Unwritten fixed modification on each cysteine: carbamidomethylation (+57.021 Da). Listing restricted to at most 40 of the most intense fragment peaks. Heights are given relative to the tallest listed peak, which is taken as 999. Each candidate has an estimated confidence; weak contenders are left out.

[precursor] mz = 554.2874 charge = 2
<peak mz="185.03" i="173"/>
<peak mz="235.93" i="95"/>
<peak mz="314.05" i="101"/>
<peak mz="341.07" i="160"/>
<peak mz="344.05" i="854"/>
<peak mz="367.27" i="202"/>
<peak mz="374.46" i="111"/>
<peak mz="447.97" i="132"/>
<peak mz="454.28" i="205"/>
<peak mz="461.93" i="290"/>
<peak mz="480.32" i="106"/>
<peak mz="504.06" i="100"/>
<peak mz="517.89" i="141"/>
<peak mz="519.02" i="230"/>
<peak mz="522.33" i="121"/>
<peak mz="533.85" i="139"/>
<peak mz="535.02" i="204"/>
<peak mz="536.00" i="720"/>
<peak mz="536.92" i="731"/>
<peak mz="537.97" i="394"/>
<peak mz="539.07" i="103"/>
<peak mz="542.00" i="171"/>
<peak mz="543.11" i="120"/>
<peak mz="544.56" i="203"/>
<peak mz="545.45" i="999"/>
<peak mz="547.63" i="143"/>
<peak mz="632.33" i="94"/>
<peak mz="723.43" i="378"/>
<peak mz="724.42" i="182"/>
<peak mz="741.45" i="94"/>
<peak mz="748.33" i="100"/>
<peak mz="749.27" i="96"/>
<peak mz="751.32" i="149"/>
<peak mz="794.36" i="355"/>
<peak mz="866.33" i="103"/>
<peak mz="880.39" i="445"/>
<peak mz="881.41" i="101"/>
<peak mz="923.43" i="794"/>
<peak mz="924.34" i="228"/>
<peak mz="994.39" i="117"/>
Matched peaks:
480.32: y4
723.43: y6
794.36: y7
923.43: y8
994.39: y9
185.03: b2
314.05: b3
741.45: b7
367.27: y3 or b4-18
545.45: prec-18(2+)
724.42: y6 13C
924.34: y8 13C
Match: LAEANEIGYK, 99%
Mods: none; Chemical formula: C49H78N12O17; Calculated monoisotopic mass: 1106.5608 Da; Explained intensity: 37%; Cleavages seen: 6 of 9; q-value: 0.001; Residues the ladder does not order: N5-E6, G8-K10

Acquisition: Peptides were generated by digestion with trypsin. Tandem mass spectra were obtained by CID. Low-resolution MS/MS; allow 0.5 m/z on fragment masses.